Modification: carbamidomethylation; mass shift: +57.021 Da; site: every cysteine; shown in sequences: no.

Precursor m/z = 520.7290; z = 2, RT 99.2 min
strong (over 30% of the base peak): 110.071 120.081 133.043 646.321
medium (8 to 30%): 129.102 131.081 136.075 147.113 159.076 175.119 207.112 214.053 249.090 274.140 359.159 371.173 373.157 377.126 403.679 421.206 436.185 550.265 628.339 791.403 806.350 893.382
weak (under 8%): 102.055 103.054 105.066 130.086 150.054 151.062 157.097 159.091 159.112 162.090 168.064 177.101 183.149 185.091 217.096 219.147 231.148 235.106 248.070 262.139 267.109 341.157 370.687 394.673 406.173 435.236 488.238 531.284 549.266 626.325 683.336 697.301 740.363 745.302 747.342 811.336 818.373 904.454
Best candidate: FSCPICEK [0.99]
Mods: only the fixed ones; Chemical formula: C44H69N11O14S2; Error: -3.1 ppm; Matched intensity: 50%; Bond coverage: 6 of 7; Protein: Krueppel-like factor 13 (KLF13, Q9Y2Y9); Precursor neutral mass: 1039.443 Da; Residues whose order the peaks leave open: C6-E7
Fragment annotation:
147.113  y1
436.185  y3
549.266  y4
646.321  y5
806.350  y6
403.679  y6++
893.382  y7
235.106  b2
129.102  y1-H2O
130.086  y1-NH3
394.673  y6-H2O++
217.096  b2-H2O
377.126  b3-H2O
207.112  a2
248.070  int SC
371.173  int CPI
102.055  immonium E
120.081  immonium F
133.043  immonium C(cam)

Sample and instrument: Taxon: Homo sapiens. Method development study of an online two-dimensional reverse phase/reverse phase LC-MS/MS platform with a non-contiguous fractionating and concatenating (NCFC) device, compared with conventional contiguous 2D-RP/RPLC. A 20 ug human peptide digest was separated into 10 online fractions, run in triplicate with concatenation and once without. Experimental condition: fraction: 01. The digesting enzyme was trypsin. MS2 fragmentation method: HCD.